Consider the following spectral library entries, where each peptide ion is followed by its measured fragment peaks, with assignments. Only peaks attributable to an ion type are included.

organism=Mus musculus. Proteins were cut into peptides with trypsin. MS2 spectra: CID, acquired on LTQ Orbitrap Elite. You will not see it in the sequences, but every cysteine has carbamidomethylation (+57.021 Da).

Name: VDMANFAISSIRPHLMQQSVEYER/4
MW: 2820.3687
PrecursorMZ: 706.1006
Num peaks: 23
215.102 5 b2
318.109 3 internal-DMA
346.143 4 b3
399.172 5 b4-H2O
417.180 4 b4
467.224 4 y3
531.224 4 b5
596.269 10 y4
652.577 13 y22^4
652.822 15 y22^4 13C
653.078 14 y22^4 13C2
695.331 6 y5
715.375 12 y18^3
715.707 19 y18^3 13C
764.391 10 y19^3
764.723 18 y19^3 13C
782.369 8 y6
802.408 52 y20^3
826.090 49 y21^3
869.771 100 y22^3
893.450 3 y14^2
908.113 31 y23^3
980.485 8 y16^2
Match confidence: 99%

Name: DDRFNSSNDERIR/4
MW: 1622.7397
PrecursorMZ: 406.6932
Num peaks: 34
194.085 1 b3^2
203.067 2 a2
222.657 2 y3^2
231.062 5 b2
278.173 4 y4-H2O^2
287.178 100 y4^2
297.156 1 y7^3
315.636 1 b5-H2O^2
316.129 3 b5-NH3^2
324.642 19 b5^2
326.167 4 y8^3
344.692 2 y5^2
359.152 2 b6-H2O^2
359.646 4 b6-NH3^2
364.181 3 y9^3
368.159 9 b6^2
401.714 5 y6^2
402.190 1 precursor-H2O^4
411.675 2 b7^2
445.230 27 y7^2
459.690 1 b8-H2O^2
465.238 14 y11^3
479.742 2 y8-H2O^2
488.746 41 y8^2
503.581 2 y12^3
517.205 29 b4-NH3
526.209 16 b9^2
534.234 6 b4
536.763 4 y9-H2O^2
537.260 5 y9-NH3^2
545.768 6 y9^2
610.299 1 y10-H2O^2
619.299 1 y10^2
648.277 5 b5
Match confidence: 99%